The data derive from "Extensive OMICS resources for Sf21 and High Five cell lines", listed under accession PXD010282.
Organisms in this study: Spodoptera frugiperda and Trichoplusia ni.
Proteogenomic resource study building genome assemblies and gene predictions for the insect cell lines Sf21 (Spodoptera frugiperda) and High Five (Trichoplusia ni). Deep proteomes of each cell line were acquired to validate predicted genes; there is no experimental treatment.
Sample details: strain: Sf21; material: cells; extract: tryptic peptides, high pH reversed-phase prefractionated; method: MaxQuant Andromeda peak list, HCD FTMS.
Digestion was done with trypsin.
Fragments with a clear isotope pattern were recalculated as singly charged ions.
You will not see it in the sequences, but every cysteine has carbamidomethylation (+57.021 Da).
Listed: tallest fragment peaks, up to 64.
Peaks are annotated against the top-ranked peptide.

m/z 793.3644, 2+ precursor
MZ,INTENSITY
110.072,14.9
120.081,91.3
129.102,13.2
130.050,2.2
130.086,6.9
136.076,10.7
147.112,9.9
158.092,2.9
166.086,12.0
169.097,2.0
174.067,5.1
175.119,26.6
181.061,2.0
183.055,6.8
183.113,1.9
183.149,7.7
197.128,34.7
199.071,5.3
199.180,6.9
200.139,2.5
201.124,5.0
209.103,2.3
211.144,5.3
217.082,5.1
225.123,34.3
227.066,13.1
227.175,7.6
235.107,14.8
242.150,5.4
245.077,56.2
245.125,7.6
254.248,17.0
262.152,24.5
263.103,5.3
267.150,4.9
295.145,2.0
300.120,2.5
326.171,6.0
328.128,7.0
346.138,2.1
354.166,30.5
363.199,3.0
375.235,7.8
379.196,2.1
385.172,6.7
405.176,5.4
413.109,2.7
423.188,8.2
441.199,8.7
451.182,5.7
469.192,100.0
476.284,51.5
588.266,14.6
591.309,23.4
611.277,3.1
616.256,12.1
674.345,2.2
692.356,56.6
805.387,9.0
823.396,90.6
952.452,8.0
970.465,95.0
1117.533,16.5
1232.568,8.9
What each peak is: y1 +R = 175.119 | y2 +S = 262.152 | y3 +I = 375.235 | y4 +T = 476.284 | y5 +D = 591.309 | y6 +T = 692.356 | y7 +M = 823.396 | y8 +F = 970.465 | y9 +F = 1117.533 | y10 +D = 1232.568 | b2 +(pyro)-QL = 225.123 | b3 +E = 354.166 | b4 +D = 469.192 | b5 +F = 616.256 | y1-NH3 = 158.092 | y2-NH3 = 245.125 | y6-H2O = 674.345 | y7-H2O = 805.387 | y8-H2O = 952.452 | b4-H2O = 451.182 | a2 = 197.128 | a3 = 326.171 | a4 = 441.199 | a5 = 588.266 | internal IS-H2O = 183.113 | internal TD-H2O = 199.071 | internal IS = 201.124 | internal TD = 217.082 | internal ED-H2O = 227.066 | internal DF-CO = 235.107 | internal ED = 245.077 | internal DF = 263.103 | internal FF-CO = 267.150 | internal FF = 295.145 | F immonium = 120.081
Assignment: (pyro)-QLEDFFMTDTISR
Chance of being right: 99%
Other contenders: none found
Chemical formula: C70H104N16O24S
Calculated mass: 1584.7130 Da
Precursor error: +0.8 ppm
Bond coverage: 11 of 12
Observed mass: 1584.714 Da